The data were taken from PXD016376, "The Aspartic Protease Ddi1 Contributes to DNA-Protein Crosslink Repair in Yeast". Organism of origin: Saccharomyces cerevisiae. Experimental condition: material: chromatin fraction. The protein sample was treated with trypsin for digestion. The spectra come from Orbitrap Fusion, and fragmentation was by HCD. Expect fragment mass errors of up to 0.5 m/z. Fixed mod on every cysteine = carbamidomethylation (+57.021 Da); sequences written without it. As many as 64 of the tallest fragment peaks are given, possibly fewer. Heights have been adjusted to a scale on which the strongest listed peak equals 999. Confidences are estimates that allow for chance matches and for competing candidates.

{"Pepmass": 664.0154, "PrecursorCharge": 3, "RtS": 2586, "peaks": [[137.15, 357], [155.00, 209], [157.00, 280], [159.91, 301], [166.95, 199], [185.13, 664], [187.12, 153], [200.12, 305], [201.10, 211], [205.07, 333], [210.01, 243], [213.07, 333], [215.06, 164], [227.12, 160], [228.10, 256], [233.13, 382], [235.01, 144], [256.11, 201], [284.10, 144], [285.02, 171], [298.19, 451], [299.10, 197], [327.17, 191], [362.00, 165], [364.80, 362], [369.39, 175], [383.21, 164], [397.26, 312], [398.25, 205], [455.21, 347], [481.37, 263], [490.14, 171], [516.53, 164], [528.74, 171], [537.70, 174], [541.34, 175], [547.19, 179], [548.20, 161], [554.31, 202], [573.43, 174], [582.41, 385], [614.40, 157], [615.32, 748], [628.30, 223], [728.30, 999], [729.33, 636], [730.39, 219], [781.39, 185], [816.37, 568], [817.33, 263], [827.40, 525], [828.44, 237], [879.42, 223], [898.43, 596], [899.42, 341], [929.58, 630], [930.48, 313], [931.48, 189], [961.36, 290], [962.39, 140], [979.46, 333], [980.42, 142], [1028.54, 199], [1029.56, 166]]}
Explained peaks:
137.15  y1-H2O
155.00  y1
205.07  a2
215.06  b2-H2O
228.10  y5^2
233.13  b2
256.11  y2
285.02  b5^2
327.17  y3
364.80  y7^2
398.25  y4
455.21  y5
481.37  b9-H2O^2
490.14  b9^2
537.70  b10-H2O^2
547.19  b10^2
573.43  b11-H2O^2
582.41  b11^2
615.32  y6
728.30  y7
781.39  b7
827.40  y8
828.44  y8 M+1
879.42  y17^2
898.43  y9
899.42  y9 M+1
961.36  b9-H2O
962.39  b9-H2O M+1
979.46  b9
980.42  b9 M+1
Proposed peptides:
* MTAEK[Label:13C(6)15N(2)]PDPTLAVICGAATK[Label:13C(6)15N(2)]: 0.99
PTMs: a heavy SILAC label on K5 and a heavy SILAC label on K19
Precursor mass error: -0.1 ppm
From protein: Acetyl-CoA carboxylase (ACC1, Q00955)
Location: 570-588
Stretches of unproven order: M1-T2, A3-K5, P6-D7, P8-T9